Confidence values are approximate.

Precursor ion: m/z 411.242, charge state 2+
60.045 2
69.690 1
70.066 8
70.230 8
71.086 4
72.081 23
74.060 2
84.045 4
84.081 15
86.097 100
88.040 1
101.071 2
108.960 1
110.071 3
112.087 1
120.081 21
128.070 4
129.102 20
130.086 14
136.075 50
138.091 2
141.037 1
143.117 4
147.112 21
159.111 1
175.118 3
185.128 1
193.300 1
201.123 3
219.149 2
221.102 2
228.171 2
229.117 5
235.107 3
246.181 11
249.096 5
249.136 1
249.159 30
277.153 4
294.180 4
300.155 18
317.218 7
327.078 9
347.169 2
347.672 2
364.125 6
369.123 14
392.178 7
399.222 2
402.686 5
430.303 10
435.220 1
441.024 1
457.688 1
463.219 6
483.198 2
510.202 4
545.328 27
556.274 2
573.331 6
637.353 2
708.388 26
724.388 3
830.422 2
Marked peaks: 147.112 [y1], 246.181 [y2], 317.218 [y3], 430.303 [y4], 545.328 [y5], 708.388 [y6], 277.153 [b2], 392.178 [b3], 129.102 [y1-H2O], 130.086 [y1-NH3], 228.171 [y2-H2O], 249.159 [a2], 185.128 [internal-IA], 201.123 [internal-DI-CO], 229.117 [internal-DI], 300.155 [internal-DIA], 399.222 [internal-DIAV], 463.219 [internal-YDIA], 72.081 [imm. V], 84.081 [imm. K-NH3], 86.097 [imm. L/I], 88.040 [imm. D], 136.075 [imm. Y]
Call: LYDIAVK
Confidence: 0.99
Could also be: none found
Elemental formula: C39H64N8O11; Intensity explained: 73%; Cleavages seen: 6 of 6; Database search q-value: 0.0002; Order not fixed by the main ion series: none

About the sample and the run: Organism(s): Flavobacterium johnsoniae. Experimental condition: strain: CJ1827 (streptomycin-resistant derivative of ATCC 17061); material: cell lysate; medium: Casitone Yeast Extract (CYE); extract: anti-GFP co-immunoprecipitation after DSSO cross-linking. Proteins were digested with trypsin. What were the spectra measured on? Q Exactive Plus. Multiply charged fragments may be listed at their singly charged m/z, since the data were charge-deconvoluted.